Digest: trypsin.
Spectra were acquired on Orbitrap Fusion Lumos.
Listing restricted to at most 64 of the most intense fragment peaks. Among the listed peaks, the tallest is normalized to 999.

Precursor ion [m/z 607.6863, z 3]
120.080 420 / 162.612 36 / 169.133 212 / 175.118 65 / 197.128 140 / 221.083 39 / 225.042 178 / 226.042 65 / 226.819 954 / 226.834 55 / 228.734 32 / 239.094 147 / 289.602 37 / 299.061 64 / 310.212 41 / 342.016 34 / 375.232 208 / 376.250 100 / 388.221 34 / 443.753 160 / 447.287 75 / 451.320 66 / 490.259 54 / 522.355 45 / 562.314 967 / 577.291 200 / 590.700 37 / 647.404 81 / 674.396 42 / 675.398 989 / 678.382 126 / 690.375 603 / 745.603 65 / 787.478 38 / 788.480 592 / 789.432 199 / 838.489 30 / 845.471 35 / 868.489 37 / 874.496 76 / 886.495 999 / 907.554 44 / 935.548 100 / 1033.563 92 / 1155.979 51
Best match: [+304.2071]-AADILFPVISDSIR (confident)
PTMs: a TMTpro tag on the N-terminus; Theoretical neutral mass: 1820.0368 Da; Intensity explained: 71%; Bonds covered: 11 of 13; Precursor neutral mass: 1820.037 Da
Assignments:
120.080 420 <Imm-F> / 162.612 36 <?> / 169.133 212 <internal PV-CO> / 175.118 65 <y1> / 197.128 140 <internal PV> / 221.083 39 <?> / 225.042 178 <?> / 226.042 65 <?> / 226.819 954 <?> / 226.834 55 <?> / 228.734 32 <?> / 239.094 147 <?> / 289.602 37 <?> / 299.061 64 <?> / 310.212 41 <internal PVI> / 342.016 34 <?> / 375.232 208 <y3> / 376.250 100 <b1> / 388.221 34 <?> / 443.753 160 <y8++> / 447.287 75 <b2> / 451.320 66 <?> / 490.259 54 <y4> / 522.355 45 <?> / 562.314 967 <b3> / 577.291 200 <y5> / 590.700 37 <?> / 647.404 81 <a4> / 674.396 42 <?> / 675.398 989 <b4> / 678.382 126 <?> / 690.375 603 <y6> / 745.603 65 <?> / 787.478 38 <?> / 788.480 592 <b5> / 789.432 199 <?> / 838.489 30 <?> / 845.471 35 <?> / 868.489 37 <y8-H2O> / 874.496 76 <?> / 886.495 999 <y8> / 907.554 44 <a6> / 935.548 100 <b6> / 1033.563 92 <y9> / 1155.979 51 <?>